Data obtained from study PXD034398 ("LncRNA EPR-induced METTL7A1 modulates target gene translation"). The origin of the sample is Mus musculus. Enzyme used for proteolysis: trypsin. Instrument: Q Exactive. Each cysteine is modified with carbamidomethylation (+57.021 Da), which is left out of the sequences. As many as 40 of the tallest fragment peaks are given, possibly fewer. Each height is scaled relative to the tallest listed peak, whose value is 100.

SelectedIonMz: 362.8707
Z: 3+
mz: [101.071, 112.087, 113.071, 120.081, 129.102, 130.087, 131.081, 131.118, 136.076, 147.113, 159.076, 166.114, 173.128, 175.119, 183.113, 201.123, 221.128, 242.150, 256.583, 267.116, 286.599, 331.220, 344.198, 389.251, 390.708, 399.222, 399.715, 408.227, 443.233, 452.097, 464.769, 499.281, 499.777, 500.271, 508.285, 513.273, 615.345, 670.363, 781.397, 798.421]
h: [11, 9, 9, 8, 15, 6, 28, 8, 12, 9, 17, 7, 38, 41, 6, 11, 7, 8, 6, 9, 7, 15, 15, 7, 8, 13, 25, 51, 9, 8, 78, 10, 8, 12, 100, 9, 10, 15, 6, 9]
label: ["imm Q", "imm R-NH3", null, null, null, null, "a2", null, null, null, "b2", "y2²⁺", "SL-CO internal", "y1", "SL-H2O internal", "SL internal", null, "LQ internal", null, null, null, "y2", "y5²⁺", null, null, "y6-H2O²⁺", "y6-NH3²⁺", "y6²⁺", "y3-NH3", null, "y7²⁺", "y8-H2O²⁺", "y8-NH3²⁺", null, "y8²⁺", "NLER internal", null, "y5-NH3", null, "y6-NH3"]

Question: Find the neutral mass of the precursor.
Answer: 1085.590 Da, i.e. (m/z − 1.00728) × 3.

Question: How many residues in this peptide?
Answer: The peptide is 9 residues long.

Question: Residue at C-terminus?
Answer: It is arginine (R).

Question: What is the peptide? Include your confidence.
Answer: ASLQNLERR (99%)

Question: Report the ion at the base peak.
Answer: m/z 508.285 is y8²⁺: the last 8 residues (SLQNLERR), charge 2+.

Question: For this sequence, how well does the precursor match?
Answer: The mass error is -3.6 ppm, as the calculated m/z is 362.8720.

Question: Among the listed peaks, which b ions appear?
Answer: b2.